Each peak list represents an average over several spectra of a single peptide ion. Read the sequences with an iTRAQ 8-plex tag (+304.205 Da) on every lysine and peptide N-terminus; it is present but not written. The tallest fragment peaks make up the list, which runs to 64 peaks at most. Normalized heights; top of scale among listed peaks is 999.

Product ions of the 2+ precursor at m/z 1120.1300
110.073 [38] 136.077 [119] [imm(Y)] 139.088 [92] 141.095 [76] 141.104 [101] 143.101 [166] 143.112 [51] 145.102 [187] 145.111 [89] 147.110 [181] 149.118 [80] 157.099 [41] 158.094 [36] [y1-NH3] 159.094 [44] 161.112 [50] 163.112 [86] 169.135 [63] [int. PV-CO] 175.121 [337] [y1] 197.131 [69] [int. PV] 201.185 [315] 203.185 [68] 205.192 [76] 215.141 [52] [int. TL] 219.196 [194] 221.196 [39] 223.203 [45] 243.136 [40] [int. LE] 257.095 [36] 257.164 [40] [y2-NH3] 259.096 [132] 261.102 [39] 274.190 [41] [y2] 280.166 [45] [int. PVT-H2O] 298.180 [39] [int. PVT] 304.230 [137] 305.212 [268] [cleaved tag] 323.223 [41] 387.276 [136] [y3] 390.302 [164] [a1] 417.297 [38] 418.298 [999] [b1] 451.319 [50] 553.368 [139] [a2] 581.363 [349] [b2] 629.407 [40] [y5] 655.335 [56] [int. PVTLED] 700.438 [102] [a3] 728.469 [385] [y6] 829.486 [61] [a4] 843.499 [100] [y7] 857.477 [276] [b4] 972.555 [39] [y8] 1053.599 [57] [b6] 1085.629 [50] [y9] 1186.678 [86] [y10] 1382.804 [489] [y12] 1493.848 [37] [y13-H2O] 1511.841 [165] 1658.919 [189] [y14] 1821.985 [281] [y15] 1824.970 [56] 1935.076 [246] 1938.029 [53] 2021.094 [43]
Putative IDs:
* LYFEPVTLEDVLEIVR	99%
Modifications: only the fixed ones | Elemental formula: C98[13C]7H167N22[15N]O30 | Theoretical neutral mass: 2238.2454 Da | Matched intensity: 63%

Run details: The sample derives from Escherichia coli. For these spectra the fragmentation method was HCD.